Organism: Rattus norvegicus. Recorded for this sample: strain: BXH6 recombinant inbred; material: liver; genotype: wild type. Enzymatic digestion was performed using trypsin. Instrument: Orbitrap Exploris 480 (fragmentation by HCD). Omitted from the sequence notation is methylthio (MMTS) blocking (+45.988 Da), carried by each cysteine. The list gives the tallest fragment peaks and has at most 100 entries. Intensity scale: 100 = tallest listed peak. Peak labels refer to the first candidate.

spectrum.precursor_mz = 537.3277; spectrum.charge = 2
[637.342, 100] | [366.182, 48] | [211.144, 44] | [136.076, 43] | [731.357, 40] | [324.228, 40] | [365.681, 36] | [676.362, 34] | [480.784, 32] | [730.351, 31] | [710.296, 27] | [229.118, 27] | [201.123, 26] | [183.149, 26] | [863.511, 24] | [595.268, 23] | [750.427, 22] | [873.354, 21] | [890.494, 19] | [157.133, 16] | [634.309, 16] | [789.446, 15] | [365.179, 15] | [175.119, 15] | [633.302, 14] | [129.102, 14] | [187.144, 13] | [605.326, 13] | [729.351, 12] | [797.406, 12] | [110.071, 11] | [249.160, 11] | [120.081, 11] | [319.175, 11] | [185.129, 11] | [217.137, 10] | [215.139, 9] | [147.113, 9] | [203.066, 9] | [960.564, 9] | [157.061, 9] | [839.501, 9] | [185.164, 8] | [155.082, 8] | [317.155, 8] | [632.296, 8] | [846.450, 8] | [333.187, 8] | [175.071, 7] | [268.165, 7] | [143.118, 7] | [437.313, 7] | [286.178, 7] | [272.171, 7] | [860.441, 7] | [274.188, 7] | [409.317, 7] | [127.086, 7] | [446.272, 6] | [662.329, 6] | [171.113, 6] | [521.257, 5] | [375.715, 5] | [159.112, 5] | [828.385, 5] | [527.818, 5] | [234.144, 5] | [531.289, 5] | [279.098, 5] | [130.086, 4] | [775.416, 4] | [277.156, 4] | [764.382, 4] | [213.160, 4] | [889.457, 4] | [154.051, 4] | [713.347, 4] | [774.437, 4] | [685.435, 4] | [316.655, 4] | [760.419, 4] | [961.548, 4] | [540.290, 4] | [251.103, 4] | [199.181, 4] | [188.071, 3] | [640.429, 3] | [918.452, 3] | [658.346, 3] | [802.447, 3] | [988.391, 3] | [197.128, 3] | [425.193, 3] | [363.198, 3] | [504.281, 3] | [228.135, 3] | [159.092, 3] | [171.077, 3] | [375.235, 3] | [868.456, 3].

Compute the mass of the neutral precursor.
From (m/z − 1.00728) × 2 we get 1072.641 Da.

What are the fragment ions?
[(175.12, "y1 +R"), (274.19, "y2 +V"), (540.29, "y4 +HE"), (637.34, "y5 +P"), (319.18, "y5^2"), (750.43, "y6 +L"), (375.72, "y6^2"), (863.51, "y7 +L"), (960.56, "y8 +P"), (480.78, "y8^2"), (211.14, "b2 +LP"), (324.23, "b3 +L"), (437.31, "b4 +L"), (183.15, "a2"), (409.32, "a4"), (110.07, "H immonium")]

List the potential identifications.
LPLLPHEVR
How sure: almost certain
Apparently also in the isolation window: SDYDCIASR, 2+, precursor 538.21. Ions: b2 203.07, y3 333.19, y4 446.27, y5 595.27, y6 710.30, y8 988.39